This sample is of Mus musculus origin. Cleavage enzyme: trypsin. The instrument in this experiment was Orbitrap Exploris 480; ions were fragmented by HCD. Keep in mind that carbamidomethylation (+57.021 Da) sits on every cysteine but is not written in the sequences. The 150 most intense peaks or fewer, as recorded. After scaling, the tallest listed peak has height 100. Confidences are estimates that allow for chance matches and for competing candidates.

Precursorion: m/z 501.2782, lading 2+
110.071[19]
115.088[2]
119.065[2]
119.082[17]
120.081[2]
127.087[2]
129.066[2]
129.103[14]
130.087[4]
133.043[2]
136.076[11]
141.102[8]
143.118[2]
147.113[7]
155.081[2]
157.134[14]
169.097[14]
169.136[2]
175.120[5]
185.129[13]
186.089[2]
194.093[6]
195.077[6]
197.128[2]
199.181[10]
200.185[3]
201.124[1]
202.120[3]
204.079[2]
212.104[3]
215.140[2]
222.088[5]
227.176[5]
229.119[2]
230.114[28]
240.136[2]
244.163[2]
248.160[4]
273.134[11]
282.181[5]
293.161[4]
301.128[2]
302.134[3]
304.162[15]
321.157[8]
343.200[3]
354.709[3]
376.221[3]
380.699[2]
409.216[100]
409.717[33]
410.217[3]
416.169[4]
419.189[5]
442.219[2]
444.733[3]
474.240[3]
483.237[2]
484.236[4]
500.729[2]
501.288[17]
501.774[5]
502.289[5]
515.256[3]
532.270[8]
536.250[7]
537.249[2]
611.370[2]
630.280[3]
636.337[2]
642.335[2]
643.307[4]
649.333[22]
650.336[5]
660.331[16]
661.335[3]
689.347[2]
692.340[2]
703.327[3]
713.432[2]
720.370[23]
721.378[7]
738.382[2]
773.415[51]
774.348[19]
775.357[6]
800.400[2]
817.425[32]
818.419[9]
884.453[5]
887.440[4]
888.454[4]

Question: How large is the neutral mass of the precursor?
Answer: By the relation M = (m/z − 1.00728) × 2, M is 1000.542 Da.

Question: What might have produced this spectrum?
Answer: LAPALCTQK
Match confidence: 99%

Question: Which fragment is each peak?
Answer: y1-H2O (129.103); y1-NH3 (130.087); imm. C(cam) (133.043); y1 (147.113); a2 (157.134); b2 (185.129); internal-APA (240.136); b3 (282.181); y3 (376.221); y7(2+) (409.216); y7(2+) iso1 (409.717); y7(2+) iso2 (410.217); y8(2+) (444.733); y4 (536.250); y4 iso1 (537.249); y5 (649.333); y5 iso1 (650.336); y6 (720.370); y6 iso1 (721.378); y7-NH3 (800.400); y7 (817.425); y8 (888.454)

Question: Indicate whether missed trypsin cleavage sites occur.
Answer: None were missed.

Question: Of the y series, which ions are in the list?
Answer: y1, y3, y4, y5, y6, y7 and y8.

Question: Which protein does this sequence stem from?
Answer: phosphopyruvate hydratase (Eno1, B0QZL1), residues 73 to 81.

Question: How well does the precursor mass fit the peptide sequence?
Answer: We calculate m/z 501.2761, so the error is +4.3 ppm.